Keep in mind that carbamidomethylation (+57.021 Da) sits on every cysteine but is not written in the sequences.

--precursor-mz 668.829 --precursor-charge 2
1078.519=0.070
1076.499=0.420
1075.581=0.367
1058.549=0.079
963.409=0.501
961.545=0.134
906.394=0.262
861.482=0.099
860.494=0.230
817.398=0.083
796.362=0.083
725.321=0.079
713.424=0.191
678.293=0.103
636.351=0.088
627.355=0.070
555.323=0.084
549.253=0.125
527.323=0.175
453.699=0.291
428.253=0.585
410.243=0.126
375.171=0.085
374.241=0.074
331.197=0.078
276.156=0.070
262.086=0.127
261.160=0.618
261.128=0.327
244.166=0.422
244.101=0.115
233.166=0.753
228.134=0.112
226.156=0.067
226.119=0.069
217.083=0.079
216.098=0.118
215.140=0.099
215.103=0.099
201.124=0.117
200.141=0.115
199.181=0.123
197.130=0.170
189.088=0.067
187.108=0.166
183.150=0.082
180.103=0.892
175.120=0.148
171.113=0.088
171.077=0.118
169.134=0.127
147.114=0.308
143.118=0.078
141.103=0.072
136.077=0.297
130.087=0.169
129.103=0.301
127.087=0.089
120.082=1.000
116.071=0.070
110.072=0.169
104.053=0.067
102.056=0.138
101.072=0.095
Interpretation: FLLGPMEGSEEK, probability 0.99
Mods: none | Formula: C59H93N13O20S | Intensity explained: 41% | Bonds covered: 7 of 11 | Order taken from the database: F1-L2, P5-M6, G8-E10
Labelled peaks:
1078.519=0.070 "?"
1076.499=0.420 "y10"
1075.581=0.367 "?"
1058.549=0.079 "?"
963.409=0.501 "y9"
961.545=0.134 "?"
906.394=0.262 "y8"
861.482=0.099 "?"
860.494=0.230 "?"
817.398=0.083 "?"
796.362=0.083 "?"
725.321=0.079 "?"
713.424=0.191 "?"
678.293=0.103 "y6"
636.351=0.088 "?"
627.355=0.070 "?"
555.323=0.084 "?"
549.253=0.125 "y5"
527.323=0.175 "?"
453.699=0.291 "y8²⁺"
428.253=0.585 "?"
410.243=0.126 "?"
375.171=0.085 "?"
374.241=0.074 "b3"
331.197=0.078 "?"
276.156=0.070 "y2"
262.086=0.127 "?"
261.160=0.618 "b2"
261.128=0.327 "?"
244.166=0.422 "?"
244.101=0.115 "?"
233.166=0.753 "a2"
228.134=0.112 "?"
226.156=0.067 "?"
226.119=0.069 "?"
217.083=0.079 "?"
216.098=0.118 "?"
215.140=0.099 "?"
215.103=0.099 "?"
201.124=0.117 "?"
200.141=0.115 "?"
199.181=0.123 "?"
197.130=0.170 "?"
189.088=0.067 "?"
187.108=0.166 "?"
183.150=0.082 "?"
180.103=0.892 "?"
175.120=0.148 "?"
171.113=0.088 "?"
171.077=0.118 "?"
169.134=0.127 "?"
147.114=0.308 "y1"
143.118=0.078 "?"
141.103=0.072 "?"
136.077=0.297 "?"
130.087=0.169 "y1-NH3"
129.103=0.301 "y1-H2O"
127.087=0.089 "?"
120.082=1.000 "imm(F)"
116.071=0.070 "?"
110.072=0.169 "?"
104.053=0.067 "imm(M)"
102.056=0.138 "imm(E)"
101.072=0.095 "?"

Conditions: Source organism: Homo sapiens. Recorded for this sample: material: cell line; strain: TYKNU. Protease used: trypsin. Ions fragmented via HCD.